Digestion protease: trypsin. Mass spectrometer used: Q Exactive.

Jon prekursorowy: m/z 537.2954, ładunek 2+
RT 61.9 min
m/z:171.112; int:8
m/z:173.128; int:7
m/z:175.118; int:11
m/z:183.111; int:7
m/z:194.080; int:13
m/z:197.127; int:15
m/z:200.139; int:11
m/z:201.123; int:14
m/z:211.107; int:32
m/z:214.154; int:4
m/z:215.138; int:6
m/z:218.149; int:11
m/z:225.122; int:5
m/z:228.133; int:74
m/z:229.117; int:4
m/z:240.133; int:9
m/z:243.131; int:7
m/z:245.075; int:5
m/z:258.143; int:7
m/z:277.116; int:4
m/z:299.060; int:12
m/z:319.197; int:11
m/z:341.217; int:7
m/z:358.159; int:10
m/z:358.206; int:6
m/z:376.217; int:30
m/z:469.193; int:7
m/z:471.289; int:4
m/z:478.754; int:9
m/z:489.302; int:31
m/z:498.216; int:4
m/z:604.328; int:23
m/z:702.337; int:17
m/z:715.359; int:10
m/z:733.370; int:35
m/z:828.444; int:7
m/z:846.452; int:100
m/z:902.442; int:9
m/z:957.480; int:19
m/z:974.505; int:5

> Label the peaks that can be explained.
218.149 is y2, 319.197 is y3, 376.217 is y4, 489.302 is y5, 604.328 is y6, 733.370 is y7, 846.452 is y8, 974.505 is y9, 228.133 is b2, 341.217 is b3, 201.123 is y2-17, 358.206 is y4-18, 471.289 is y5-18, 715.359 is y7-18, 828.444 is y8-18, 957.480 is y9-17, 478.754 is y9-18^2+, 211.107 is b2-17, 200.139 is a2, 171.112 is int(LG), 215.138 is int(LE-28), 225.122 is int(LE-18), 229.117 is int(DL), 243.131 is int(LE), 245.075 is int(ED), 358.159 is int(LED)

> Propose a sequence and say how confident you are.
  VQLEDLGTAK: firm, 99%